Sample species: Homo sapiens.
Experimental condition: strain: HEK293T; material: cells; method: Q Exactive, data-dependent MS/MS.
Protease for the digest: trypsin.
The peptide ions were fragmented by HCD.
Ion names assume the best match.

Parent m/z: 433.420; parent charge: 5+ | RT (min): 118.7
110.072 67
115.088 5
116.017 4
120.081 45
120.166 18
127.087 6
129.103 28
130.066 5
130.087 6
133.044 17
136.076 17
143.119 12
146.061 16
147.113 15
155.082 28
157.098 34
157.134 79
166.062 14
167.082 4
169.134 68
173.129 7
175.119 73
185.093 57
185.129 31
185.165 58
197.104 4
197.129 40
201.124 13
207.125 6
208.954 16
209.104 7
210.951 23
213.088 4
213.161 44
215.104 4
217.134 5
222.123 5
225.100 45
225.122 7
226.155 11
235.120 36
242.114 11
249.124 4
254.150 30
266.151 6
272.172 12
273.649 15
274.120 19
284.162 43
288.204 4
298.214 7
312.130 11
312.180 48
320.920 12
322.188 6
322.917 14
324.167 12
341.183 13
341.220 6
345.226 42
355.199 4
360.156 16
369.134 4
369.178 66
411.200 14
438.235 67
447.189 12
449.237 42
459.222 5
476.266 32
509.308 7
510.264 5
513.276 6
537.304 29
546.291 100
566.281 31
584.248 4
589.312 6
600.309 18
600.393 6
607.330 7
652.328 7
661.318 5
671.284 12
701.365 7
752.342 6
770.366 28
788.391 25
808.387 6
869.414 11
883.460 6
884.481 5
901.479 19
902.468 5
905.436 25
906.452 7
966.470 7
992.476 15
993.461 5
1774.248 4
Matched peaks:
imm. H 110.07
imm. F 120.08
a2 157.10
b2-H2O 167.08
y1 175.12
b2 185.09
y3²⁺ 225.12
internal VPG 254.15
b3-H2O 266.15
y4²⁺ 273.65
b3 284.16
internal SHS 312.13
y2 312.18
internal VSH 324.17
internal PFD 360.16
internal PGVD 369.18
internal VSHS 411.20
b5 438.24
internal SPFD 447.19
y3 449.24
a6 509.31
b6 537.30
y4 546.29
b7 652.33
y5 661.32
y6 808.39
y7 905.44
y8 992.48
Top candidate: SPVPGVDPVVSHSPFDPHHR (prob. 99%)
Modified residues: none | Calculated mass: 2162.0657 Da | Matched intensity: 43% | Bond coverage: 13 of 19 | Protein's organism: Homo sapiens | Precursor neutral mass: 2162.064 Da